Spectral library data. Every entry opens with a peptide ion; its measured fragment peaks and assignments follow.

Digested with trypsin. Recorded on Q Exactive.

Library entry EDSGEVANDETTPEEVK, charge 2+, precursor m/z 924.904
129.1022	5	y1-H2O
130.0866	3	y1-NH3
145.0608	5	int(SG)
147.1129	7	y1
154.8072	3	?
164.2164	3	?
170.0449	5	?
170.5435	4	?
187.0715	26	int(GE)
192.0900	3	?
199.0713	3	?
204.0758	14	?
204.0826	44	?
204.0876	13	?
204.0919	11	?
204.0960	8	?
224.3271	3	?
227.1025	5	int(PE)
229.1186	3	int(EV)
245.0768	11	b2
246.1811	17	y2
258.8260	3	?
274.1031	39	int(SGE)
286.1400	3	int(GEV)
296.0878	3	?
304.3288	8	?
314.0980	6	b3-H2O
325.1140	14	?
326.0999	3	?
352.1616	4	?
353.1093	19	?
356.1451	19	int(PEE)
357.2133	5	y3-H2O
371.1199	19	b4-H2O
373.1717	6	int(SGEV)
389.1297	13	b4
455.2136	13	int(PEEV)
482.1514	11	?
500.1626	22	b5-H2O
518.1734	19	b5
535.2739	4	?
536.2825	18	?
573.3590	4	?
596.4968	4	?
599.2302	5	b6-H2O
601.3195	100	y5
617.2391	3	b6
621.3716	4	?
649.3666	15	?
688.3866	6	?
702.3654	15	y6
778.4105	5	?
803.4129	12	y7
932.4563	14	y8
998.7773	3	?
1047.4827	13	y9
1161.5276	28	y10
1166.0858	3	?
1186.8860	4	?
1215.5328	4	y11-NH3
1232.5660	50	y11
1331.6326	29	y12
1520.9972	4	?
1828.9579	3	?
Est. probability: 99%

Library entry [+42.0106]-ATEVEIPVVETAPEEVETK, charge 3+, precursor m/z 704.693
147.1128	6	y1
155.0816	5	?
169.0972	7	int(AP)
169.1336	57	int(PV-CO)
183.1130	9	?
185.0923	6	?
187.0714	5	?
195.0765	10	?
197.0921	70	b2-H2O
197.1285	61	int(PV)
199.1077	7	int(PE-CO)
201.1233	15	int(EV-CO)
203.1028	13	int(TE-CO)
211.1079	7	int(EV-H2O)
213.0872	36	int(TE-H2O)
215.1028	35	b2
215.1394	9	?
227.1027	16	int(PE)
229.1184	41	int(EV)
231.0976	36	int(TE)
248.1604	27	y2
296.1967	24	int(PVV)
298.1395	11	int(APE)
312.1552	15	int(TEV-H2O)
316.1497	5	a3
326.1343	94	b3-H2O
330.1657	11	int(TEV)
340.1499	6	int(EVE-H2O)
344.1449	69	b3
356.1451	26	int(PEE)
358.1609	9	int(EVE)
359.1924	10	y3-H2O
377.2029	14	y3
383.1926	5	?
397.2442	5	?
425.2030	10	b4-H2O
425.2391	29	int(PVVE)
427.2189	6	?
443.2133	32	b4
455.2134	18	int(PEEV)
459.2080	9	int(TEVE)
476.2714	16	y4
508.2766	18	?
526.2509	5	?
526.2867	5	int(PVVET)
554.2458	20	b5-H2O
554.2817	5	?
572.2562	25	b5
572.2927	5	?
579.3136	9	?
584.2564	17	int(PEEVE)
605.3148	10	y5
667.3288	12	b6-H2O
685.3040	5	int(PEEVET)
734.3567	5	y6
768.4144	7	?
813.3986	7	y7-H2O
831.4096	100	y7
902.4465	20	y8
1003.4941	21	y9
1114.5262	8	y10-H2O
1132.5365	16	y10
1231.6047	15	y11
1427.7275	10	y13
Est. probability: 99%